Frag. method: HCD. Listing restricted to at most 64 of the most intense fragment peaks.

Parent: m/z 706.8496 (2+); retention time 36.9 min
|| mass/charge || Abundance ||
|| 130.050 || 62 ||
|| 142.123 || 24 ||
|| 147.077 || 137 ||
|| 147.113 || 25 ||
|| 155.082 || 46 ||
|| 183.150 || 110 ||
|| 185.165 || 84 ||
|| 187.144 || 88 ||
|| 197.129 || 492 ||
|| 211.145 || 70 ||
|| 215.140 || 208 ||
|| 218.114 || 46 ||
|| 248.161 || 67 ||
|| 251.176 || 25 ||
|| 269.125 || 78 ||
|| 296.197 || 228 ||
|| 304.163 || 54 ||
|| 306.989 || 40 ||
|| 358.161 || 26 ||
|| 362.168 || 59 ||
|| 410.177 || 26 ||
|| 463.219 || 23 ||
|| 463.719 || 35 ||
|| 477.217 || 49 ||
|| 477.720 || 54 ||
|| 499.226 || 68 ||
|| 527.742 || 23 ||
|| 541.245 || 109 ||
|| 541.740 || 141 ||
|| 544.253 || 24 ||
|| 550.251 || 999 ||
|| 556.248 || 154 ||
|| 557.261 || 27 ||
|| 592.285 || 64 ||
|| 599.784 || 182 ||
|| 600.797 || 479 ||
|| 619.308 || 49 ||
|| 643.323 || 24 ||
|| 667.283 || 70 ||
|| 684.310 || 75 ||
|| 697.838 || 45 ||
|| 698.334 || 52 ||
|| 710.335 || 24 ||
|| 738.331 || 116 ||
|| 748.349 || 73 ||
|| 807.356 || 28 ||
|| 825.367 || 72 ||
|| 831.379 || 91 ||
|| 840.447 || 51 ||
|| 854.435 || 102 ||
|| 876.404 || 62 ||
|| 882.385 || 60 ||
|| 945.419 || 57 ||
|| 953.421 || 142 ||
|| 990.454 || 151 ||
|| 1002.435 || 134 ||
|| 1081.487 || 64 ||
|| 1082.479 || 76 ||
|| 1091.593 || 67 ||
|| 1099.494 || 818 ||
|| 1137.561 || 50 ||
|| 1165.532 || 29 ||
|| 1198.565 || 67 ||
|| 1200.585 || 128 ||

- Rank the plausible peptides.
  1. ITVPGNFQGHSGAQ | 0.99

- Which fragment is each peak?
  {"y1+": 147.077, "y2+": 218.114, "y4+": 362.168, "y5+": 499.226, "y6+": 556.248, "y7+": 684.310, "y8+": 831.379, "y9+": 945.419, "y10+": 1002.435, "y11+": 1099.494, "y11++": 550.251, "y12+": 1198.565, "y12++": 599.784, "b2+": 215.140, "y1-NH3+": 130.050, "y7-NH3+": 667.283, "y11-H2O+": 1081.487, "y11-H2O++": 541.245, "y11-NH3++": 541.740, "b2-H2O+": 197.129, "b3-H2O+": 296.197, "a2+": 187.144, "precursor-NH3++": 698.334, "int(PG)": 155.082, "int(PGN)": 269.125, "int(QGHS)": 410.177, "int(PGNFQ)": 544.253}

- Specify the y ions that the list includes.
  y1, y2, y4, y5, y6, y7, y8, y9, y10, y11 and y12.

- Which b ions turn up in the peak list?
  b2.